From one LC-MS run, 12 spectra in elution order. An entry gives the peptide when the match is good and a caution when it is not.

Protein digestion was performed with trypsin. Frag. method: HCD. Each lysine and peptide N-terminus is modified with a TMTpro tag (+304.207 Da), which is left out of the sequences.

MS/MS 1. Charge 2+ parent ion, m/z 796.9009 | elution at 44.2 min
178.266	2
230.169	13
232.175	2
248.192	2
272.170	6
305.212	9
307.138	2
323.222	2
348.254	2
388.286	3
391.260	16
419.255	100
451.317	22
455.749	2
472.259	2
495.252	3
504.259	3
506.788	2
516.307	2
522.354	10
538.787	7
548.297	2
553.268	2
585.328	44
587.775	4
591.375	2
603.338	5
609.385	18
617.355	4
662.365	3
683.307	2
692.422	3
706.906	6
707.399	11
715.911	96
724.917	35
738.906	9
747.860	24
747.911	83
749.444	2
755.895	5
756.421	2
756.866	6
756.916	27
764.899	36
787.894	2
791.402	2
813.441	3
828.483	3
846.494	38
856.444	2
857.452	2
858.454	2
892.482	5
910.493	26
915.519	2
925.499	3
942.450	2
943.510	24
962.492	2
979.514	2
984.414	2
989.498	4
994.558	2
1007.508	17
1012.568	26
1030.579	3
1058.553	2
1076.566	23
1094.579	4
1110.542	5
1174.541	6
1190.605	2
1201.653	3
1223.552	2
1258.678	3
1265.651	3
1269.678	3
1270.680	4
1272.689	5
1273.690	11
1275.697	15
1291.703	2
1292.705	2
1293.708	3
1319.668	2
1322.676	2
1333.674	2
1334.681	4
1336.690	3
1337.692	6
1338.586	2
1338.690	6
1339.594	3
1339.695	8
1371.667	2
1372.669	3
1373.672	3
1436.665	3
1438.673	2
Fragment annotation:
mz,ion
305.212,tag ion
391.260,a1
419.255,b1
451.317,y1
455.749,y6 2+
516.307,b2
522.354,y2
538.787,y8-H3PO4 2+
585.328,b3-H3PO4
587.775,y8 2+
591.375,y3-H2O
609.385,y3
683.307,b3
692.422,y4-CH4SO
747.911,parent-H3PO4 2+
749.444,y5-CH4SO
756.421,y4
764.899,parent-CH4SO 2+
787.894,parent-H2O 2+
813.441,y5
846.494,y6-CH4SO
892.482,y6-H2O
910.493,y6
979.514,y7-H3PO4
984.414,b6
1076.566,y8-H3PO4
1110.542,y8-CH4SO
1174.541,y8
Peptide matches:
  NPS(ph)PGM(ox)SAK, 99%
Molecular formula: C52[13C]14H112N13[15N]4O23PS; Bonds covered: 8 of 8; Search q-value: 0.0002; Measured neutral mass: 1591.787 Da

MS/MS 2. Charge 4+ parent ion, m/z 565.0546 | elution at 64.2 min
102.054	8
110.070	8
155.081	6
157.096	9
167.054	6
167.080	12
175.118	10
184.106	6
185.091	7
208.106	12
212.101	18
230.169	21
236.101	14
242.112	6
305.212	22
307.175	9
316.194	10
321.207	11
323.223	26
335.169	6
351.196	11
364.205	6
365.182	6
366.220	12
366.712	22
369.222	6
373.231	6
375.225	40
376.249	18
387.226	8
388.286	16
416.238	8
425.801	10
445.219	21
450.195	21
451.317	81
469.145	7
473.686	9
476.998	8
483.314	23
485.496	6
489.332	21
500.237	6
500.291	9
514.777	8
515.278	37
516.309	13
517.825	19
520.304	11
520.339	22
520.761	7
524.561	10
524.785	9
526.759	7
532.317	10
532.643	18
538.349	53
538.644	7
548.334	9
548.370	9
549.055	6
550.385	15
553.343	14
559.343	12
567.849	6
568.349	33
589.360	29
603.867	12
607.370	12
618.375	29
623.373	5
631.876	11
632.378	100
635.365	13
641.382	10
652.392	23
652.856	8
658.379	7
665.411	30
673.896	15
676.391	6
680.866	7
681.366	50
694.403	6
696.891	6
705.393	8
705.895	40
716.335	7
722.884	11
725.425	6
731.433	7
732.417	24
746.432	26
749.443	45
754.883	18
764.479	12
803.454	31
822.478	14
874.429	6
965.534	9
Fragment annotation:
mz,ion
184.106,int(PN-CO)
212.101,int(PN)
305.212,tag ion
366.220,y4-H2O 2+
366.712,y4-NH3 2+
375.225,y4 2+
425.801,b2 2+
451.317,y1
483.314,b3 2+
517.825,b4-H3PO4 2+
520.339,y2-H2O
538.349,y2
549.055,parent-CH4SO 4+
568.349,b5-H3PO4 2+
603.867,b6-H3PO4 2+
632.378,b7-H3PO4 2+
635.365,y3-NH3
652.392,y3
652.856,b6 2+
681.366,b7 2+
705.895,b8-H3PO4 2+
731.433,y4-H2O
732.417,y4-NH3
749.443,y4
754.883,b8 2+
Peptide matches:
  KLDS(ph)TAGM(ox)PNSK, 95%
Molecular formula: C75[13C]21H165N18[15N]6O32PS; Bonds covered: 8 of 11; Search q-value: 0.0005; Measured neutral mass: 2256.189 Da

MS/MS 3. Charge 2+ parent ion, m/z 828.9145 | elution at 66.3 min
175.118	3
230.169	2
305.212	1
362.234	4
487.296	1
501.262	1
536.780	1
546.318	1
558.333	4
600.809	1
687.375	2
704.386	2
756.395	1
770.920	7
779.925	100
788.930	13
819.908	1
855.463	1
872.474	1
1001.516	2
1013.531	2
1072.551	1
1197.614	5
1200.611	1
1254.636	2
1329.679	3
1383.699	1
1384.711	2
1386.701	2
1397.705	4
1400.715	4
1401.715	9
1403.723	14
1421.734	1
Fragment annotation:
mz,ion
175.118,y1
305.212,tag ion
362.234,b1
487.296,y4
546.318,b3
558.333,y5
687.375,y6
704.386,b5
756.395,y7-H3PO4
779.925,parent-H3PO4 2+
819.908,parent-H2O 2+
855.463,y8-H3PO4
872.474,b7-H3PO4
1001.516,b8-H3PO4
1013.531,y10-H3PO4
1072.551,b9-H3PO4
1197.614,y12-H3PO4
1200.611,b10-H3PO4
Peptide matches:
  GPSGTVS(ph)EAQLAR, 98%
Molecular formula: C60[13C]7H115N18[15N]2O26P; Bonds covered: 7 of 12; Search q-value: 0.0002; Measured neutral mass: 1655.814 Da

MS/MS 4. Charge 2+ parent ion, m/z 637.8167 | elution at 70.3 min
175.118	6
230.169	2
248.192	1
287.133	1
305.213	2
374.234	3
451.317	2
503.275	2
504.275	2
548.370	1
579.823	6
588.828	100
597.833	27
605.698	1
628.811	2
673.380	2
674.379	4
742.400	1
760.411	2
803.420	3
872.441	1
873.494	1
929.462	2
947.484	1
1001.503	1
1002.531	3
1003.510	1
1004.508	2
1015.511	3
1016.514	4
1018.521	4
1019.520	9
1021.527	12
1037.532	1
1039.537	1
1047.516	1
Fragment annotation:
mz,ion
175.118,y1
287.133,y2-NH3
305.213,tag ion
503.275,b2-H3PO4
504.275,y4
588.828,parent-H3PO4 2+
628.811,parent-H2O 2+
673.380,b4-H3PO4
674.379,y6
760.411,b5-H3PO4
803.420,y7
873.494,b6-H3PO4
1002.531,b7-H3PO4
Peptide matches:
  S(ph)EGLSLER, 95%
Molecular formula: C44[13C]7H89N12[15N]2O21P; Bonds covered: 4 of 7; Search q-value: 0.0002; Measured neutral mass: 1273.619 Da

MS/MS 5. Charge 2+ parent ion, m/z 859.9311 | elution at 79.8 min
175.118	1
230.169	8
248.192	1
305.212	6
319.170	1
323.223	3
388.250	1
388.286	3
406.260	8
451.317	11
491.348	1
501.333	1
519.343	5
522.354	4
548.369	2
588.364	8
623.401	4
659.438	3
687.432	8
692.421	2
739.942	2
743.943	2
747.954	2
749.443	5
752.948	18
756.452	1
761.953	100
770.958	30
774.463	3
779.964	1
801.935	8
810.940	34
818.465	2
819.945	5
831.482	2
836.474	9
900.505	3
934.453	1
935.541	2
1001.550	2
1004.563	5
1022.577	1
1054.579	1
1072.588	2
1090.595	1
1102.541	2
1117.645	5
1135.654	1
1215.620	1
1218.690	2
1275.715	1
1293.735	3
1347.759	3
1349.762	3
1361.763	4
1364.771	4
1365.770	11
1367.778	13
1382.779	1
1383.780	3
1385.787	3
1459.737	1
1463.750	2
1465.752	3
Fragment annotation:
mz,ion
305.212,tag ion
406.260,b1
451.317,y1
491.348,a2
501.333,b2-H2O
519.343,b2
522.354,y2
588.364,b3-H3PO4
623.401,y3
687.432,b4-H3PO4
692.421,y4-H3PO4
749.443,y5-H3PO4
774.463,b5-H3PO4
810.940,parent-H3PO4 2+
831.482,b6-H3PO4
836.474,y6-H3PO4
934.453,y6
935.541,y7-H3PO4
1102.541,y8-H3PO4
1215.620,y9-H3PO4
Peptide matches:
  TIS(ph)VSGS(ph)TAK, 98%
Molecular formula: C55[13C]14H123N13[15N]4O28P2; Bonds covered: 6 of 9; Measured neutral mass: 1717.848 Da

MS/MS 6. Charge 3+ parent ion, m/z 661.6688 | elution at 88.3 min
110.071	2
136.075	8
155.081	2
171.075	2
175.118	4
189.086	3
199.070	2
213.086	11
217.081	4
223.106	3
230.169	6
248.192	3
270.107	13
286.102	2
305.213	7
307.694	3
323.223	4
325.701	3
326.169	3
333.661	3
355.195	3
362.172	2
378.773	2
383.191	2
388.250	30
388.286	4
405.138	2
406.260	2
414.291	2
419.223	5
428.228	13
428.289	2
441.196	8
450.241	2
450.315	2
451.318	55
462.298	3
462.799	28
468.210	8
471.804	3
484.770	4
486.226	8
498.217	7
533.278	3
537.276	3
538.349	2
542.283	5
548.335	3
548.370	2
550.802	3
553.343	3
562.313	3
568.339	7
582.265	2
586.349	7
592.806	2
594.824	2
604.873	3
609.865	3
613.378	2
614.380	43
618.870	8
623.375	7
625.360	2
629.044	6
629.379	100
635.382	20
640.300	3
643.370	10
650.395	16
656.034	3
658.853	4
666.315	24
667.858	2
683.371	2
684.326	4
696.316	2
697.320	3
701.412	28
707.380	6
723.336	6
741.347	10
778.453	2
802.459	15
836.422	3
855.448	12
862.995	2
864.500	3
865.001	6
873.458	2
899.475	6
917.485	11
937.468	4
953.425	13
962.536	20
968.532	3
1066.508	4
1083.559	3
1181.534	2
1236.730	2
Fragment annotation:
mz,ion
136.075,imm(Y)
270.107,int(GPD)
305.213,tag ion
307.694,y2 2+
326.169,int(PDL)
383.191,int(GPDL)
441.196,int(PDLD)
450.241,y5-H2O 2+
451.318,y1
468.210,int(PTGPD)
486.226,b1
586.349,b3-H3PO4
614.380,y2
643.370,b4-H3PO4
666.315,b3-H2O
684.326,b3
701.412,y3
723.336,b4-H2O
741.347,b4
802.459,y4
855.448,b6-H3PO4
899.475,y5-H2O
917.485,y5
953.425,b6
968.532,b7-H3PO4
1066.508,b7
1083.559,b8-H3PO4
1181.534,b8
Peptide matches:
  T(ph)PTGPDLDTSYK, 99%
Molecular formula: C72[13C]14H138N15[15N]4O31P; Bonds covered: 9 of 11; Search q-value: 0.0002; Measured neutral mass: 1981.985 Da

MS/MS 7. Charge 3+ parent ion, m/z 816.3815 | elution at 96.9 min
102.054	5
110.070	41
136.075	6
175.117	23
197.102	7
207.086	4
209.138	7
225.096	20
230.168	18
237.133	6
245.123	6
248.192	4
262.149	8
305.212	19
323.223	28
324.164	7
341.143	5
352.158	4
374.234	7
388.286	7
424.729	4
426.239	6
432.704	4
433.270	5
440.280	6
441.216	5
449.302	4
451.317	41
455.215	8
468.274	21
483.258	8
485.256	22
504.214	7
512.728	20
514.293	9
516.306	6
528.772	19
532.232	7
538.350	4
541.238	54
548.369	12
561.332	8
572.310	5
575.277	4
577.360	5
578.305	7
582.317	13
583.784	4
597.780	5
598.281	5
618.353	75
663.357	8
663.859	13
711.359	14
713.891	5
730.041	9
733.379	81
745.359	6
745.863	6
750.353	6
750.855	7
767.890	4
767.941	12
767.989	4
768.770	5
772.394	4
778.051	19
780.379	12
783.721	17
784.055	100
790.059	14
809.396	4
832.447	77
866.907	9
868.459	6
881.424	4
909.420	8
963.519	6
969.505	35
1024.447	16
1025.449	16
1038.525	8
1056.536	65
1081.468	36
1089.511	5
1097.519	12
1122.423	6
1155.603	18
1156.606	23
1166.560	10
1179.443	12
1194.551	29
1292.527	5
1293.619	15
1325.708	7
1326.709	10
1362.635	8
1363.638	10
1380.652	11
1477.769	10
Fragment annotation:
mz,ion
102.054,imm(E)
110.070,imm(H)
136.075,imm(Y)
175.117,y1
197.102,int(SH-CO)
207.086,int(SH-H2O)
209.138,int(HV-CO)
225.096,int(SH)
237.133,int(HV)
245.123,y2-NH3
262.149,y2
305.212,tag ion
324.164,int(VSH)
352.158,int(HVD)
440.280,a1
468.274,b1
485.256,y9 2+
528.772,y10 2+
561.332,y5
578.305,y11 2+
582.317,b2
618.353,y6
663.357,y13 2+
711.359,b3
733.379,y7
780.379,b4-H3PO4
783.721,parent-H3PO4 3+
832.447,y8
909.420,b5-H3PO4
969.505,y9
1024.447,b6-H3PO4
1025.449,b6-H3PO4 iso1
1038.525,y10-H2O
1056.536,y10
1081.468,b7-H3PO4
1122.423,b6
1155.603,y11
1156.606,y11 iso1
1179.443,b7
1194.551,b8-H3PO4
1292.527,b8
1293.619,b9-H3PO4
1325.708,y13
1326.709,y13 iso1
1380.652,b10-H3PO4
Peptide matches:
  YNES(ph)EDGLVSHVDGSVISR, 98%
Molecular formula: C94[13C]7H161N26[15N]2O40P; Bonds covered: 14 of 18; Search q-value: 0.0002; Measured neutral mass: 2446.123 Da

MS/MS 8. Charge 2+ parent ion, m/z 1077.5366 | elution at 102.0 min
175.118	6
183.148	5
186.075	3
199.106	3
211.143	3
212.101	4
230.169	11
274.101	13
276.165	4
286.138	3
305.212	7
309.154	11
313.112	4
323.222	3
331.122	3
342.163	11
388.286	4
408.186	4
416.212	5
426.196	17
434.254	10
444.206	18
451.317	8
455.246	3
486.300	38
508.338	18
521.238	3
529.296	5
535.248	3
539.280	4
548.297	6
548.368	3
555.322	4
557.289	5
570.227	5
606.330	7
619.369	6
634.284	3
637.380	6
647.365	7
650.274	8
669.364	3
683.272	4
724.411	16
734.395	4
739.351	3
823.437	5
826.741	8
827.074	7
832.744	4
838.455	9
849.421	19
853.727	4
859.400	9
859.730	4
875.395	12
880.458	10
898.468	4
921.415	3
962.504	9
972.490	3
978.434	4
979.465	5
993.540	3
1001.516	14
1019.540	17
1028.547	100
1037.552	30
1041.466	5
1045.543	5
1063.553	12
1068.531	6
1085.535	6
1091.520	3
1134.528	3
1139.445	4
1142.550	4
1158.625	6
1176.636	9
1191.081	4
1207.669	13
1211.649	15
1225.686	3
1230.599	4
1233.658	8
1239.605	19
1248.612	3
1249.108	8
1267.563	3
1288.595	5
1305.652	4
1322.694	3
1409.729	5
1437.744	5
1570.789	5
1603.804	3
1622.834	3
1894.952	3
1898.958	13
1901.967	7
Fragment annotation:
mz,ion
175.118,y1
183.148,int(PI-CO)
211.143,int(PI)
212.101,int(GPG)
276.165,y2
305.212,tag ion
434.254,b1
486.300,y4
548.297,b2
555.322,y5-H3PO4
619.369,a3
647.365,b3
669.364,y6-H3PO4
734.395,b4
823.437,y8-H3PO4
849.421,b5
880.458,y9-H3PO4
921.415,y8
962.504,b6
978.434,y9
993.540,y10-H3PO4
1028.547,parent-H3PO4 2+
1045.543,b7-H2O
1063.553,b7
1068.531,parent-H2O 2+
1091.520,y10
1158.625,b8-H2O
1176.636,b8
1207.669,y12-H3PO4
1233.658,b9
1305.652,y12
1322.694,y13-H3PO4
1409.729,y14-H3PO4
1570.789,b13-H3PO4
1622.834,y16-H3PO4
Peptide matches:
  ENVSDLTLGPGNS(ph)PITR, 99%
Molecular formula: C82[13C]7H150N23[15N]2O34P; Bonds covered: 12 of 16; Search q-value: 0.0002; Measured neutral mass: 2153.059 Da

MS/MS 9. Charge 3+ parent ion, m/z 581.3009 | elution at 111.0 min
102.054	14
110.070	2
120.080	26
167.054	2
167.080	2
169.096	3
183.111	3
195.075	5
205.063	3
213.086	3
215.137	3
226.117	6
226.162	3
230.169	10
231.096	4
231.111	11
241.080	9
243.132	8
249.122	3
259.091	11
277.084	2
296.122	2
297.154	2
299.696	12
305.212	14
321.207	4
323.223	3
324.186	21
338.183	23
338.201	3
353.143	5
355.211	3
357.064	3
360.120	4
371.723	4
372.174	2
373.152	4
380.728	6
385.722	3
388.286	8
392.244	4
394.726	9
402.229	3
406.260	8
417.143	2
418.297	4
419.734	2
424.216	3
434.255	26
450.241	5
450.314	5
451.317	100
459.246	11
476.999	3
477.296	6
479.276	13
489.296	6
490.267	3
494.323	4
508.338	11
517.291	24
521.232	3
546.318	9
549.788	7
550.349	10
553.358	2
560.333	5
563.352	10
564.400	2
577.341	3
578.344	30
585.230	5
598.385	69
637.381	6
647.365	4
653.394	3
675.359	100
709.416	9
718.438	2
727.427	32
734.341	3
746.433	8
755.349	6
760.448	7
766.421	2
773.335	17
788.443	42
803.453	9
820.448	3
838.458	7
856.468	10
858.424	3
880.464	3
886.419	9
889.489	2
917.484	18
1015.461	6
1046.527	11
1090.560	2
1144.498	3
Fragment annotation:
mz,ion
102.054,imm(E)
120.080,imm(F)
215.137,int(EL-CO)
226.162,y1 2+
231.096,int(EE-CO)
241.080,int(EE-H2O)
243.132,int(EL)
259.091,int(EE)
299.696,y2 2+
305.212,tag ion
355.211,y3-H2O 2+
372.174,int(ELE)
406.260,b1
419.734,y4-H2O 2+
451.317,y1
477.296,b2
546.318,b3-H3PO4
598.385,y2
675.359,b4-H3PO4
709.416,y3-H2O
727.427,y3
773.335,b4
788.443,b5-H3PO4
838.458,y4-H2O
856.468,y4
858.424,a5
886.419,b5
917.484,b6-H3PO4
1015.461,b6
1046.527,b7-H3PO4
1144.498,b7
Peptide matches:
  TAS(ph)ELEEFK, 99%
Molecular formula: C62[13C]14H123N12[15N]4O27P; Bonds covered: 7 of 8; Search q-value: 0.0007; Measured neutral mass: 1740.881 Da

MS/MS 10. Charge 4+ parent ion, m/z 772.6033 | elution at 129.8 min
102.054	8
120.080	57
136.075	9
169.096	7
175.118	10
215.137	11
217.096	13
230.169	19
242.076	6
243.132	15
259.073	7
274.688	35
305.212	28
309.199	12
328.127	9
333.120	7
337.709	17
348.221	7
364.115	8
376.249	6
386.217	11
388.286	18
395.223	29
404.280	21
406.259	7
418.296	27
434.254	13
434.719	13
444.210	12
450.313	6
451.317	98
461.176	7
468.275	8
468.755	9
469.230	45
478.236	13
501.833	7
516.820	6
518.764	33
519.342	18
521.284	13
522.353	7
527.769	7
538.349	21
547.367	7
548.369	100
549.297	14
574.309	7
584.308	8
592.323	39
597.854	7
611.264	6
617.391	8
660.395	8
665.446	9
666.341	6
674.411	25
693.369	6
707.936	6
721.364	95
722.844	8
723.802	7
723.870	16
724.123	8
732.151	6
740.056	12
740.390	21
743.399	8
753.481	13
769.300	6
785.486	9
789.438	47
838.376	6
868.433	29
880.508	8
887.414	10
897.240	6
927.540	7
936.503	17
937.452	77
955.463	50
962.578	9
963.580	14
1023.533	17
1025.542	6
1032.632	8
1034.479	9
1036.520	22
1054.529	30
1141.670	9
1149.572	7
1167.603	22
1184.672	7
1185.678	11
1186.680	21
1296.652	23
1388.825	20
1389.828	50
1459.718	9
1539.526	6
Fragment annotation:
mz,ion
102.054,imm(E)
120.080,imm(F)
136.075,imm(Y)
215.137,int(LE-CO)
243.132,int(LE)
274.688,y2 2+
305.212,tag ion
309.199,y3-H3PO4 2+
337.709,y4-H3PO4 2+
364.115,int(SEM(ox))
406.259,a1
434.254,b1
451.317,y1
521.284,b2
548.369,y2
574.309,b3-H2O
592.323,b3
617.391,y3-H3PO4
674.411,y4-H3PO4
693.369,a4
721.364,b4
868.433,b5
937.452,b6-H2O
955.463,b6
1036.520,b7-H2O
1054.529,b7
1167.603,b8
1296.652,b9
1459.718,b10
Peptide matches:
  ESAEFSVLEYSEM(ox)GSSFNGS(ph)PK with an M+1 precursor, 85%
  ESAEFSVLEYS(ph)EM(ox)GSSFN(deam)GSPK, 5%
Molecular formula: C119[13C]14H203N26[15N]4O49PS; Bonds covered: 12 of 21; Measured neutral mass: 3086.384 Da (M+1 peak)

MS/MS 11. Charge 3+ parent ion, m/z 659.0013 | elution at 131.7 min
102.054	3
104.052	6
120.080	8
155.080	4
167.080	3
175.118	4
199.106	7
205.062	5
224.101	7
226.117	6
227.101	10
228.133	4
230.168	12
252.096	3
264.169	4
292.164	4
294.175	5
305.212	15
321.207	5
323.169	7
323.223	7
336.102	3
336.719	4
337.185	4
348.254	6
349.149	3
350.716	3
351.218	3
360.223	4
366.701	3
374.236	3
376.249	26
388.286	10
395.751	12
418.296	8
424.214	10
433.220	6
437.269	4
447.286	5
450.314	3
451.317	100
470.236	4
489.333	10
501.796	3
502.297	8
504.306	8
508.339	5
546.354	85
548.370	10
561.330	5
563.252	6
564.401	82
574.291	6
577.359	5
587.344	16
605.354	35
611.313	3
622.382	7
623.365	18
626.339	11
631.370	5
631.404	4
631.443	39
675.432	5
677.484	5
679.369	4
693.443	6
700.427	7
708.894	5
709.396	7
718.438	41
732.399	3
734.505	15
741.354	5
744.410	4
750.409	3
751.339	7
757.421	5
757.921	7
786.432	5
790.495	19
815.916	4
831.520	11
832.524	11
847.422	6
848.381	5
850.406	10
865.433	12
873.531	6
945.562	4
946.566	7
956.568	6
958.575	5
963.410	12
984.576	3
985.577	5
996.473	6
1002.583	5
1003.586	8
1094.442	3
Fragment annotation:
mz,ion
104.052,imm(M)
120.080,imm(F)
305.212,tag ion
336.102,int(MM(ox)G)
348.254,a1
376.249,b1
451.317,y1
564.401,y2
626.339,parent-H3PO4 3+
677.484,y3
679.369,b4-H3PO4
734.505,y4
750.409,b5-H3PO4
848.381,b5
865.433,b6-H3PO4
963.410,b6
996.473,b7-H3PO4
1094.442,b7
Peptide matches:
  ASS(ph)FADMM(ox)GILK, 70%
  AS(ph)SFADMM(ox)GILK, 25%
Too few site-determining ions to place the modification firmly.
Measured neutral mass: 1973.982 Da

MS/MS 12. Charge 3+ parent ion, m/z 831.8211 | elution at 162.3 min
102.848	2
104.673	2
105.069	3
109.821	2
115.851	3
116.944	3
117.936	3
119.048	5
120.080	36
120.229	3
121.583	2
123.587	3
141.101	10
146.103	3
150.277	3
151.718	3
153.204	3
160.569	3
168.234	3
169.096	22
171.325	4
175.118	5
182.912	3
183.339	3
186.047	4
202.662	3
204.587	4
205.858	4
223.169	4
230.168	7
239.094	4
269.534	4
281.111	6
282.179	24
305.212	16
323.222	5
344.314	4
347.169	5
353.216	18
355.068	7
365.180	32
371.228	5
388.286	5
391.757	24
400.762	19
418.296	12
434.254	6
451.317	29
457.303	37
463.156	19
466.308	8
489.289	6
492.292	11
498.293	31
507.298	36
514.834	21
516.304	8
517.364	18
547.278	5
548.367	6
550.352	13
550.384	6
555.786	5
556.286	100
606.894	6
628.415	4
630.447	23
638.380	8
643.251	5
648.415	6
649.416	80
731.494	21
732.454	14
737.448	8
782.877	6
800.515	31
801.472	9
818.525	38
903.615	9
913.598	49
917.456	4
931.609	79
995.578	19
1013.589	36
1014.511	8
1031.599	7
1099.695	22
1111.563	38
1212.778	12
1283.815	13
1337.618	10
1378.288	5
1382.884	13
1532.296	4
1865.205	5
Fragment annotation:
mz,ion
141.101,int(PA-CO)
169.096,int(PA)
282.179,int(LPA)
305.212,tag ion
353.216,int(PALA)
418.296,b1
451.317,y1
463.156,int(PPST(ph))
507.298,y7-H3PO4 2+
517.364,b2
547.278,y7-H2O 2+
556.286,y7 2+
630.447,b3
649.416,y3
731.494,b4
732.454,y4-H3PO4
800.515,b5-H2O
818.525,b5
903.615,a6
913.598,b6-H2O
917.456,y5
931.609,b6
1013.589,y7-H3PO4
1014.511,y6
1099.695,b8
1111.563,y7
1212.778,b9
1283.815,b10
1382.884,b11
Peptide matches:
  IVLTSLPALAVPPST(ph)PTK, 95%
Molecular formula: C100[13C]14H196N21[15N]4O33P; Bonds covered: 14 of 17; Measured neutral mass: 2492.441 Da